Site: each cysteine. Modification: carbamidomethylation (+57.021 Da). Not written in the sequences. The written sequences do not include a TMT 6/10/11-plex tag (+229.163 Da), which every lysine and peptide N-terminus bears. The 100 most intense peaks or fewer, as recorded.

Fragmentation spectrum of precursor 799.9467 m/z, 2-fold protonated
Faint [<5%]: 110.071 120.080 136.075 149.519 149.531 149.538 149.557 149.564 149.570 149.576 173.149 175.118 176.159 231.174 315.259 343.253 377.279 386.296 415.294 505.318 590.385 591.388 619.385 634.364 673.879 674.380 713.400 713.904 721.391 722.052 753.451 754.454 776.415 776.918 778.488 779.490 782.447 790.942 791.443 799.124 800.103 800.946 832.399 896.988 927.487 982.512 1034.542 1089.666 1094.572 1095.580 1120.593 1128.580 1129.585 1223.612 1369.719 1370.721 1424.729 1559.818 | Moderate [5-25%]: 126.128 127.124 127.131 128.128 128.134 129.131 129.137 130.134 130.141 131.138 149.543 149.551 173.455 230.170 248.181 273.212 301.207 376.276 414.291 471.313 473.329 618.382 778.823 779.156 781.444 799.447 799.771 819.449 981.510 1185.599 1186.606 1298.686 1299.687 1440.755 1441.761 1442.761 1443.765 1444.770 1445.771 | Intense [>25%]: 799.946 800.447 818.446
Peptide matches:
#1 AIGFYPSEEK (confident, 99%)
Modified residues: only the fixed ones
Formula: C69[13C]8H117N13[15N]2O21
Intensity explained: 73%
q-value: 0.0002
Neutral mass: 1597.879 Da
Order taken from the database: none
Identified fragments:
- precursor++, 799.946
- precursor++ isotope, 800.447
- y5, 818.446
- whole tag, 230.170
- reporter ion, 128.134
- reporter ion, 126.128
- reporter ion, 127.124
- b4, 618.382
- reporter ion, 131.138
- b1, 301.207
- reporter ion, 129.137
- reporter ion, 127.131
- b5, 781.444
- reporter ion, 129.131
- y8, 1185.599
- y1, 376.276
- reporter ion, 128.128
- reporter ion, 130.134
- reporter ion, 130.141
- y5 isotope, 819.449
- b2, 414.291
- y6, 981.510
- y8 isotope, 1186.606
- b3, 471.313
- y9, 1298.686
- y9 isotope, 1299.687
- a1, 273.212
- y2, 505.318
- b5 isotope, 782.447
- a5, 753.451
- a4, 590.385
- precursor++ 2nd isotope, 800.946
- a2, 386.296
- precursor-H2O++, 790.942
- b4 isotope, 619.385
- y4, 721.391
- precursor-H2O++ isotope, 791.443
- y6 isotope, 982.512
- y7, 1128.580
- b9, 1223.612
- imm. F, 120.080
- b8, 1094.572
- a5 isotope, 754.454
- imm. Y, 136.075
- y3, 634.364
- y7 isotope, 1129.585
- y1 isotope, 377.279
- b2 isotope, 415.294
- a4 isotope, 591.388
- whole tag isotope, 231.174
- b8 isotope, 1095.580

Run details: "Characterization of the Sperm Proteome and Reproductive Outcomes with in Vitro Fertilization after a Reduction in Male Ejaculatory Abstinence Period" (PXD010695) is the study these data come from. The sample is from Homo sapiens. Sample details: material: sperm from semen; clinical group: normal. Digestion of the proteins employed trypsin. Note that the data were acquired on Orbitrap Fusion with HCD fragmentation.